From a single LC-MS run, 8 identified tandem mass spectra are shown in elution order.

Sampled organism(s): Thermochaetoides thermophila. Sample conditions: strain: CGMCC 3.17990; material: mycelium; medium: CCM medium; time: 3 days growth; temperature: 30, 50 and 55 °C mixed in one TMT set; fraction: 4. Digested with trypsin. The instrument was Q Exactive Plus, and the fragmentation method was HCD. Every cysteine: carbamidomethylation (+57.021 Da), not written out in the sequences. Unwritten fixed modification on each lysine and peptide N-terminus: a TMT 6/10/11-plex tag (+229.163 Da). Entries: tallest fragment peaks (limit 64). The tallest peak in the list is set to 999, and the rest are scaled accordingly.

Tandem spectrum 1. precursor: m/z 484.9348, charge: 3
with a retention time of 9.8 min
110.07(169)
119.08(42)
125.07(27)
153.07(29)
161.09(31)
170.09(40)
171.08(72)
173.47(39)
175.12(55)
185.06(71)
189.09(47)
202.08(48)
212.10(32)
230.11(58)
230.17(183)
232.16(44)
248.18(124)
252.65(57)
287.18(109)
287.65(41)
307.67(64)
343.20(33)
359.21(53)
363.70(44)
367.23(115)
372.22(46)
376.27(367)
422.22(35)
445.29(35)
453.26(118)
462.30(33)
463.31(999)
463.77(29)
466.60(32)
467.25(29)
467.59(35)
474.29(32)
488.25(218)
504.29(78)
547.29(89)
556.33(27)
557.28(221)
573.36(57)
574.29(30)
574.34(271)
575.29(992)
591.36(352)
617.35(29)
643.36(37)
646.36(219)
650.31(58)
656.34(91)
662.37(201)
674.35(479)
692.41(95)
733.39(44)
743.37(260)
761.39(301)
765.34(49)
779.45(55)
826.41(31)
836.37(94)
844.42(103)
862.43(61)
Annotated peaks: y1 +K (376.27), y2 +S (463.31), y2²⁺ (232.16), y3 +Q (591.36), y4 +T (692.41), y5 +S (779.45), b1 +E (359.21), b2 +E (488.25), b3 +S (575.29), b4 +V (674.35), b5 +S (761.39), b6 +T (862.43), y2-H2O (445.29), y3-H2O (573.36), y3-NH3 (574.34), y3-H2O²⁺ (287.18), b3-H2O (557.28), b4-H2O (656.34), b6-H2O (844.42), a3 (547.29), a4 (646.36), a5 (733.39), internal ST-CO (161.09), internal ST-H2O (171.08), internal ST (189.09), internal TQ-H2O (212.10), internal TQ (230.11), tag ion (230.17)
First choice: EESVSTQSK, probability 0.99
Formula: C55[13C]8H107N13[15N]2O23 | Theoretical neutral mass: 1451.7873 Da | Matched intensity: 71%

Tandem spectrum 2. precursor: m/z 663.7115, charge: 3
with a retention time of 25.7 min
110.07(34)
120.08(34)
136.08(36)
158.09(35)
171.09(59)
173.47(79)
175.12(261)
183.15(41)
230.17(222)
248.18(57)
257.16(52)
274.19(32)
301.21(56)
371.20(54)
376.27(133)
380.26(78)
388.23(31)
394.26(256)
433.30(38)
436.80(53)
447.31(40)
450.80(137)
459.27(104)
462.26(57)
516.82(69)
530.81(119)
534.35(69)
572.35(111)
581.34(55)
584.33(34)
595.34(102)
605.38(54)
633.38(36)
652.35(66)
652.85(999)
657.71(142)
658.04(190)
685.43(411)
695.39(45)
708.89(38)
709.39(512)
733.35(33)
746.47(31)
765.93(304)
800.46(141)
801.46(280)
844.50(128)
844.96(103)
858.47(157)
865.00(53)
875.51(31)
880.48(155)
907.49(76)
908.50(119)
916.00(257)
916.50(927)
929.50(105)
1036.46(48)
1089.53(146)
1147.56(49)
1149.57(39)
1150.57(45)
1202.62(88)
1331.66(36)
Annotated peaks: y1 +R (175.12), y2 +V (274.19), y3 +N (388.23), y4 +A (459.27), y5 +L (572.35), y6 +L (685.43), y7 +D (800.46), y8 +E (929.50), y9 +C (1089.53), y10 +L (1202.62), y11 +E (1331.66), y12²⁺ +K (844.96), b1 +A (301.21), b3²⁺ +KE (394.26), b4²⁺ +L (450.80), b5²⁺ +C (530.81), b6²⁺ +E (595.34), b7²⁺ +D (652.85), b8²⁺ +L (709.39), b9²⁺ +L (765.93), b10²⁺ +A (801.46), b11²⁺ +N (858.47), y1-NH3 (158.09), y2-NH3 (257.16), y3-NH3 (371.20), precursor-H2O³⁺ (657.71), precursor-NH3³⁺ (658.04), tag ion (230.17)
First choice: AKELCEDLLANVR, probability 0.99
Formula: C80[13C]8H151N21[15N]2O26S | Theoretical neutral mass: 1988.1130 Da | Matched intensity: 62%

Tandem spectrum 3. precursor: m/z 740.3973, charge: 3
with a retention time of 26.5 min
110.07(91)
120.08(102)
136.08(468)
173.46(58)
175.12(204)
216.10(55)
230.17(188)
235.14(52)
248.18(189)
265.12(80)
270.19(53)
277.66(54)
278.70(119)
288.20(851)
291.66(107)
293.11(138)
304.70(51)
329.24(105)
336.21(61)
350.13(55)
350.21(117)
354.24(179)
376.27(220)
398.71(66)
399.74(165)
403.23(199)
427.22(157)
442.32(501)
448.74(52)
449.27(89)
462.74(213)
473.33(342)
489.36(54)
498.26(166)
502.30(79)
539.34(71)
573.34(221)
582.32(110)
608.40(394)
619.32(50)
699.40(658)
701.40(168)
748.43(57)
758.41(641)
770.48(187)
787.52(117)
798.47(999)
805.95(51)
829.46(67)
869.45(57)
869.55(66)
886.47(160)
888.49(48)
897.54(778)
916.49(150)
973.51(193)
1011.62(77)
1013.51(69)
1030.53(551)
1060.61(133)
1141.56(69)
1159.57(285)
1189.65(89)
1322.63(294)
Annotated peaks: y1 +R (175.12), y2 +I (288.20), y3 +D (403.23), y4 +V (502.30), y5 +A (573.34), y6 +Q (701.40), y7 +G (758.41), y8 +Q (886.47), y9 +S (973.51), y10 +G (1030.53), y11 +E (1159.57), y12 +Y (1322.63), b1 +V (329.24), b2 +L (442.32), b4 +PC (699.40), b5 +V (798.47), b6 +V (897.54), b7 +Y (1060.61), b8 +E (1189.65), y2-H2O (270.19), y8-NH3 (869.45), y10-NH3 (1013.51), y11-H2O (1141.56), a5 (770.48), a6 (869.55), internal SQ (216.10), internal YE-CO (265.12), internal YE (293.11), internal YEG (350.13), imm Y (136.08), tag ion (230.17)
First choice: VLPCVVYEGSQGQAVDIR, probability 0.90
Formula: C94[13C]4H160N25[15N]O30S | Theoretical neutral mass: 2218.1619 Da | Matched intensity: 69%

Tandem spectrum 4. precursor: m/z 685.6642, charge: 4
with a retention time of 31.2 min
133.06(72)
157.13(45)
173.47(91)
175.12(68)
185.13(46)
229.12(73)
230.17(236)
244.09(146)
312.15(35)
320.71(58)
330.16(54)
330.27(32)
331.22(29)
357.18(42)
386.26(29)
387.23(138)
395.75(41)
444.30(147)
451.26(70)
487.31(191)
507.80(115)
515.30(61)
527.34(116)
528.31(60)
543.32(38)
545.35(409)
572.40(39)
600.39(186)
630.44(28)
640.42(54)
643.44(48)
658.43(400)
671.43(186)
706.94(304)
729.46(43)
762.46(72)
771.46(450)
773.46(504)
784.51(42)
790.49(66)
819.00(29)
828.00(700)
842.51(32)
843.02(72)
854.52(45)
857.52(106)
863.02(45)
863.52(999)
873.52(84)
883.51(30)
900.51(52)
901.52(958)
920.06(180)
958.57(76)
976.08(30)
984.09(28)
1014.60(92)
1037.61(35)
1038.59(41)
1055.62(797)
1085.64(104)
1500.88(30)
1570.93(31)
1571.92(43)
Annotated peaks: y1 +R (175.12), y6 (729.46), y8 +GA (857.52), y9 +T (958.57), y10 +P (1055.62), y11²⁺ +K (706.94), y12²⁺ +E (771.46), y13²⁺ +L (828.00), y14²⁺ +A (863.52), y15²⁺ +L (920.06), y16²⁺ +Q (984.09), b1 +T (331.22), b2 +L (444.30), b3 +T (545.35), b4 +L (658.43), b5 +D (773.46), b6 +Q (901.52), b7 +L (1014.60), b8 +A (1085.64), b11²⁺ +LEK (843.02), y10-H2O (1037.61), y10-NH3 (1038.59), y12-H2O²⁺ (762.46), y13-H2O²⁺ (819.00), y14-H2O²⁺ (854.52), b3-H2O (527.34), b4-H2O (640.42), b6-H2O (883.51), a4 (630.44), a6 (873.52), internal LA-CO (157.13), internal LA (185.13), internal LD (229.12), internal DQ (244.09), internal TLD-H2O (312.15), internal TLD (330.16), internal LDQ (357.18), internal EK (487.31), internal LEK (600.39), internal ALEK (671.43), tag ion (230.17)
First choice: TLTLDQLALEKPTGANTLLLR, probability 0.99
Formula: C117[13C]8H217N29[15N]2O36 | Theoretical neutral mass: 2738.6312 Da | Matched intensity: 87%

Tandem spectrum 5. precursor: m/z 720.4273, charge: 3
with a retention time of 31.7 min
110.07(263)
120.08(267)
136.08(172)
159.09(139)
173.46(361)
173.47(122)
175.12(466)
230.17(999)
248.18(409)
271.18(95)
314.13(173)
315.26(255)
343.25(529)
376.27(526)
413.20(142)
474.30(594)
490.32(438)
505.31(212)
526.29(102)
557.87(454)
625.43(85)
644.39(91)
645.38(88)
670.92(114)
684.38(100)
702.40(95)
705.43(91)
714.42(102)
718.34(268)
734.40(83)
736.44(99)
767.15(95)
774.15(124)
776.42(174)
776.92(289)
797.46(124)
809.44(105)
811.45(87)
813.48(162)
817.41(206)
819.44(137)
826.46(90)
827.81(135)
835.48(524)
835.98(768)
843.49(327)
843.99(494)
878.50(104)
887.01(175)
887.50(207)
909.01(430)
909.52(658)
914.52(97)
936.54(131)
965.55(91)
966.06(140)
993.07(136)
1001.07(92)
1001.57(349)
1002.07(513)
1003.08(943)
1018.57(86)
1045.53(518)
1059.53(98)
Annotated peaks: y1 +R (175.12), y4 +SVL (474.30), y7 +MVD (819.44), y9 +PE (1045.53), y13²⁺ (835.48), y14²⁺ +F (909.01), b1 +I (343.25), b2 +F (490.32), b4 +PG (644.39), b6²⁺ +IK (557.87), b8²⁺ +PE (670.92), b9²⁺ +M (736.44), b11²⁺ +VD (843.49), b12²⁺ +S (887.01), b13²⁺ +V (936.54), b14²⁺ +L (993.07), y2-NH3 (271.18), y13-H2O²⁺ (826.46), a1 (315.26), precursor-H2O³⁺ (714.42), internal PGIK (625.43), imm F (120.08), tag ion (230.17), y13²⁺ isotope (835.98), b11²⁺ isotope (843.99), b12²⁺ isotope (887.50), y14²⁺ isotope (909.52)
First choice: IFPGIKPEMVDSVLR, probability 0.99
Formula: C94[13C]8H169N21[15N]2O25S | Theoretical neutral mass: 2158.2590 Da | Matched intensity: 56%

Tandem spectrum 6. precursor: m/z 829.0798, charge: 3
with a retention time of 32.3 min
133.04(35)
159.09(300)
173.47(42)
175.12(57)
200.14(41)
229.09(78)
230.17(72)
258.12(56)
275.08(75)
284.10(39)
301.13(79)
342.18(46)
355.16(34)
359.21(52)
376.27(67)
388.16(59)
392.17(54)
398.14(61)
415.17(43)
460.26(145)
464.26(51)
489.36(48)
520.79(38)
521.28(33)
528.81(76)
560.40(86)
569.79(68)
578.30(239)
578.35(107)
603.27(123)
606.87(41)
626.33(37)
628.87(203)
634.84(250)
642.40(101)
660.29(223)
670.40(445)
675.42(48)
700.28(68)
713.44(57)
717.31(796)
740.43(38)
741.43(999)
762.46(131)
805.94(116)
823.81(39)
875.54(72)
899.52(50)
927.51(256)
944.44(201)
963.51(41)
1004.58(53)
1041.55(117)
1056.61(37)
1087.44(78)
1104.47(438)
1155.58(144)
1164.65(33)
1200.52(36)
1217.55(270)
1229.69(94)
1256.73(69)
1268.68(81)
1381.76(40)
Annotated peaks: y1 +R (175.12), y3 +GC (392.17), y5 +PN (603.27), y6 +G (660.29), y7 +G (717.31), y9 +NI (944.44), y10 +C (1104.47), y11 +L (1217.55), b1 +E (359.21), b2 +T (460.26), b4 +PI (670.40), b5 +A (741.43), b6 +W (927.51), b7 +N (1041.55), b9 +NL (1268.68), b10 +L (1381.76), y7-NH3 (700.28), y10-NH3 (1087.44), y11-NH3 (1200.52), a4 (642.40), a5 (713.44), a6 (899.52), internal NN (229.09), internal AW (258.12), internal CN (275.08), internal WN (301.13), internal NNL (342.18), internal LCN (388.16), internal WNN (415.17), imm C(cam) (133.04), imm W (159.09), tag ion (230.17)
First choice: ETPIAWNNLLCNIGGPNGCR, probability 0.99
Formula: C103[13C]4H170N31[15N]O32S2 | Theoretical neutral mass: 2484.2205 Da | Matched intensity: 69%

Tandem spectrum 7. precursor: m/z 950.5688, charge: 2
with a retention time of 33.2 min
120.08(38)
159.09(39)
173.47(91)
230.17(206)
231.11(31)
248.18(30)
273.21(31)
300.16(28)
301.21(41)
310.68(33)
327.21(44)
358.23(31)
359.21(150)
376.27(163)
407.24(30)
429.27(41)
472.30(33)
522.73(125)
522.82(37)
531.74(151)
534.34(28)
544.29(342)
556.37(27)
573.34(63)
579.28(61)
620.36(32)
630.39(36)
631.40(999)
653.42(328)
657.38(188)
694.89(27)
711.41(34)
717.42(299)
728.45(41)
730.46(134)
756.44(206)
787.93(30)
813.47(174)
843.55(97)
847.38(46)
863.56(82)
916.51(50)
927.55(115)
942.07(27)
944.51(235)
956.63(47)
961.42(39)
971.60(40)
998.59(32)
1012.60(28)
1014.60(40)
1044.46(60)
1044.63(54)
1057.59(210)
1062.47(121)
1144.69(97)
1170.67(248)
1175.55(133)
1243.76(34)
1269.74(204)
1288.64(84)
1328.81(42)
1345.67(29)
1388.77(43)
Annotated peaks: y1 +K (376.27), y3 +GT (534.34), y4 +P (631.40), y5 +V (730.46), y6 +L (843.55), y7 +I (956.63), y9 +GM (1144.69), y10 +V (1243.76), b1 +A (301.21), b2 +G (358.23), b3 +A (429.27), b4 +D (544.29), b5 +L (657.38), b6 +V (756.44), b7 +G (813.47), b8 +M (944.51), b9 +I (1057.59), b10 +L (1170.67), b11 +V (1269.74), a1 (273.21), a6 (728.45), a8 (916.51), internal ADL (300.16), tag ion (230.17)
First choice: AGADLVGMILVPGTK, probability 0.99
Formula: C80[13C]8H152N18[15N]2O23S | Theoretical neutral mass: 1899.1269 Da | Matched intensity: 58%

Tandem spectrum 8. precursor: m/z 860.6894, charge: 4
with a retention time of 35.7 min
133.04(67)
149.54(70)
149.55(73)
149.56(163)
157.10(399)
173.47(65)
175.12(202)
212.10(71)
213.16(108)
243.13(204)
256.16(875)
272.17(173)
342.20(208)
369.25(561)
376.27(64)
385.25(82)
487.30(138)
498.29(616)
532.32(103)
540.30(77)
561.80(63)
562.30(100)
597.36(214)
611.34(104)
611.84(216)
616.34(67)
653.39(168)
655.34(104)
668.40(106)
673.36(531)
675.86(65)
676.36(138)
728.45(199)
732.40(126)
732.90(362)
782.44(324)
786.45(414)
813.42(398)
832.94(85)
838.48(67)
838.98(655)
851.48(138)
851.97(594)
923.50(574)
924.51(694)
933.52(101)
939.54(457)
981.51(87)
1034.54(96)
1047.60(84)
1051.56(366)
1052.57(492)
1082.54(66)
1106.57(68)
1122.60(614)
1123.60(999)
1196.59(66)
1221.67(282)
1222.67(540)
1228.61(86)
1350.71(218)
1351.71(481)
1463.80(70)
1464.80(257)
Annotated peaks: y1 +R (175.12), y2 +P (272.17), y3 +I (385.25), y4 +F (532.32), y6 +PV (728.45), y8 +PN (939.54), y10 +CE (1228.61), b2 +YF (540.30), b3 +I (653.39), b4 +C (813.42), b6 +PA (981.51), b7 +T (1082.54), b8 +N (1196.59), y9-NH3 (1051.56), imm C(cam) (133.04)
First choice: YFICPATNLGANIFTGLECEPNPVFIPR, probability 0.90
Formula: C155[13C]4H240N37[15N]O43S2 | Theoretical neutral mass: 3438.7307 Da | Matched intensity: 16%